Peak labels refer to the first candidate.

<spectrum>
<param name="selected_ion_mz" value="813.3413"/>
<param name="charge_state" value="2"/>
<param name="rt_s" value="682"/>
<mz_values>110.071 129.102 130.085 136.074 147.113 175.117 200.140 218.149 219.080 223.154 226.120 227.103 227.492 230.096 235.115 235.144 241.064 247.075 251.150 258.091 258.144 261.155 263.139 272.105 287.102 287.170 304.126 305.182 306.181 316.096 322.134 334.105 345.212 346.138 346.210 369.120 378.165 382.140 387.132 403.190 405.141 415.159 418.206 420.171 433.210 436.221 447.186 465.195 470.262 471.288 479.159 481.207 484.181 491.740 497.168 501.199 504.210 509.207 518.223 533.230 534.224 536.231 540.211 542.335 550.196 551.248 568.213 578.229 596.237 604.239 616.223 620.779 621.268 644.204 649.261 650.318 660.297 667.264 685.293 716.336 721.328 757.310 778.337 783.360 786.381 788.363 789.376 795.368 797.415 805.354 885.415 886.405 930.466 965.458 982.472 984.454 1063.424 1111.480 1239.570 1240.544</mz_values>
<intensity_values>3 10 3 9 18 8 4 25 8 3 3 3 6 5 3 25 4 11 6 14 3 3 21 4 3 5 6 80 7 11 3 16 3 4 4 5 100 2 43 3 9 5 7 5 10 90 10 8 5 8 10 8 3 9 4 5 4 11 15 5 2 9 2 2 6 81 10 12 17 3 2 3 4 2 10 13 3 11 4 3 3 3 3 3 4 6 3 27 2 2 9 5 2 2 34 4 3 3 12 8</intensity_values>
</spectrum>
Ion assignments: 147.11 y1 +K; 788.36 y6; 885.42 y7 +P; 982.47 y8 +P; 491.74 y8^2; 1239.57 y10 +PC[+57.0215]; 258.09 b2 +C[+57.0215]P; 387.13 b3 +E; 484.18 b4 +P; 644.20 b5 +C[+57.0215]; 1063.42 b9; 129.10 y1-H2O; 130.09 y1-NH3; 258.14 y2-NH3; 965.46 y8-NH3; 369.12 b3-H2O; 230.10 a2
Best match: C[+57.0215]PEPC[+57.0215]PPPQC[+57.0215]QQK
Estimated probability: 99%
Modified residues: carbamidomethylation on C1, carbamidomethylation on C5 and carbamidomethylation on C10 | Formula: C66H104N20O22S3 | Precursor mass error: -7.1 ppm | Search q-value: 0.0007 | From protein: Uncharacterized protein (LOC100848804, A0ABI0NXH1) | Position in protein: 41-53 | Species: Bos taurus | Precursor neutral mass: 1624.668 Da | Order not fixed by the main ion series: C1-P2, P8-Q9, C10-Q12

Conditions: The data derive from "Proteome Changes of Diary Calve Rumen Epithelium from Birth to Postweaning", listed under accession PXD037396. Taxon: Bos taurus. Sample details: strain: Holstein; material: rumen epithelium. Proteins were subjected to digestion with trypsin. MS2 spectra: HCD, acquired on Q Exactive HF.